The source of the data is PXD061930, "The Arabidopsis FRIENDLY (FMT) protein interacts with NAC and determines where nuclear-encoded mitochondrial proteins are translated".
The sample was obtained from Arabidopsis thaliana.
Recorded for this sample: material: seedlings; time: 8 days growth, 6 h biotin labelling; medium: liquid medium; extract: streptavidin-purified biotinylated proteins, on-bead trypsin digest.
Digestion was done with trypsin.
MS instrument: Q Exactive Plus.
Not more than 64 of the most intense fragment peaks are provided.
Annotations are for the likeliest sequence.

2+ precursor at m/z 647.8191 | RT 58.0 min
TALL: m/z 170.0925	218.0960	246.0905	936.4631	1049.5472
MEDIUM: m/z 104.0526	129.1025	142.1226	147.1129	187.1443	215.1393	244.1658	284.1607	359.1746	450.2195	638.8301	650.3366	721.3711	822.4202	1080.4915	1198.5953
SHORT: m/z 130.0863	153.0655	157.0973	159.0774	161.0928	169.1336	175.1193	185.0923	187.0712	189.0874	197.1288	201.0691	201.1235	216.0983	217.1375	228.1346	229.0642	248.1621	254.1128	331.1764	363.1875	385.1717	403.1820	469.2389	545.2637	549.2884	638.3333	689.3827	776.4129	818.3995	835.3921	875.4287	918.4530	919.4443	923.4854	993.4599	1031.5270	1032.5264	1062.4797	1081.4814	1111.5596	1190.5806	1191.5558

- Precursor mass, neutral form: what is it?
  With 1.00728 as the proton mass, (m/z − 1.00728) × 2 = 1293.624 Da.

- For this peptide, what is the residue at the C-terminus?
  Lysine, symbol K.

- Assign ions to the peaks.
  147.1129 (y1 +K), 363.1875 (y3 +SE), 450.2195 (y4 +S), 549.2884 (y5 +V), 650.3366 (y6 +T), 721.3711 (y7 +A), 822.4202 (y8 +T), 936.4631 (y9 +N), 1049.5472 (y10 +I), 246.0905 (b2 +NM), 359.1746 (b3 +I), 129.1025 (y1-H2O), 130.0863 (y1-NH3), 918.4530 (y9-H2O), 919.4443 (y9-NH3), 1031.5270 (y10-H2O), 1032.5264 (y10-NH3), 229.0642 (b2-NH3), 218.0960 (a2), 331.1764 (a3), 201.1235 (internal TV), 216.0983 (internal NT), 228.1346 (internal IN), 403.1820 (internal VSSE), 104.0526 (imm. M)

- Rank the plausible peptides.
  NMINTATVSSEK
Conf.: high, 99%

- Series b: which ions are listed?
  b2 and b3.

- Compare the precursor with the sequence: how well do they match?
  The calculated m/z is 647.8190, so the error is +0.1 ppm.